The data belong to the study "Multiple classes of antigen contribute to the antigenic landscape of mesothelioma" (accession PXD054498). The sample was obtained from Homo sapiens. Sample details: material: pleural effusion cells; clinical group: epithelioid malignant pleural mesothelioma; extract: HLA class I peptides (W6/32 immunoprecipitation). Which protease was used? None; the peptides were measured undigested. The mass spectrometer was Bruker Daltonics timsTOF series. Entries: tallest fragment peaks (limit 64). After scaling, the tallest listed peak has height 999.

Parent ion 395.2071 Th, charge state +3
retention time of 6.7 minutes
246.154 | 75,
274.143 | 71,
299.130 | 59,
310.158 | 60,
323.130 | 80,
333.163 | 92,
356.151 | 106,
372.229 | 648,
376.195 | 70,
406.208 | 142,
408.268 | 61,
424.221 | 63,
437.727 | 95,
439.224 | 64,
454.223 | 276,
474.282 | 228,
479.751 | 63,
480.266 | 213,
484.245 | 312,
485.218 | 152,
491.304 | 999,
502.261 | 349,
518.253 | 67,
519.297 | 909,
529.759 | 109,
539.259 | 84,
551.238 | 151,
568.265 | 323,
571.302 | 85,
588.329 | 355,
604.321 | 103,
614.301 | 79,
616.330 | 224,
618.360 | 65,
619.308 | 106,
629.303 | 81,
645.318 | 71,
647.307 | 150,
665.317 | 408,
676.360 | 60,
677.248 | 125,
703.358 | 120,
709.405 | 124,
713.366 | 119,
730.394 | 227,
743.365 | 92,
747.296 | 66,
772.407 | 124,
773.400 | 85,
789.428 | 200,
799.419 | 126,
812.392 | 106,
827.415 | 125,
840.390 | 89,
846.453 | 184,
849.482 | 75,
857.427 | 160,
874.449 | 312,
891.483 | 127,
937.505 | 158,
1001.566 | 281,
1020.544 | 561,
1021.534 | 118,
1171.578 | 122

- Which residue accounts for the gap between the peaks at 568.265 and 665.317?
  The residue matching the gap of 97.052 is proline (P), residue mass 97.053.

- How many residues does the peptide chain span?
  10 residues.

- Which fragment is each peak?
  454.223 [y4]; 568.265 [y5]; 665.317 [y6]; 333.163 [y6^2]; 812.392 [y7]; 372.229 [b3]; 519.297 [b4]; 730.394 [b6]; 874.449 [b8]; 437.727 [b8^2]; 551.238 [y5-17]; 647.307 [y6-18]; 502.261 [b4-17]; 713.366 [b6-17]; 799.419 [b7-18]; 857.427 [b8-17]; 491.304 [a4]; 846.453 [a8]; 299.130 [int PNS]; 356.151 [int PNSG]; 484.245 [int PNSGK]

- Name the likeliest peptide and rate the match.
  RSKFPNSGKY
Chance of being right: 0.99

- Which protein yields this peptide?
  Probable G-protein coupled receptor 34 (GPR34, Q9UPC5), residues 252 to 261.

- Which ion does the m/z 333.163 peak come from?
  m/z 333.163 is labelled y6^2, which refers to the last 6 residues (PNSGKY), charge 2+.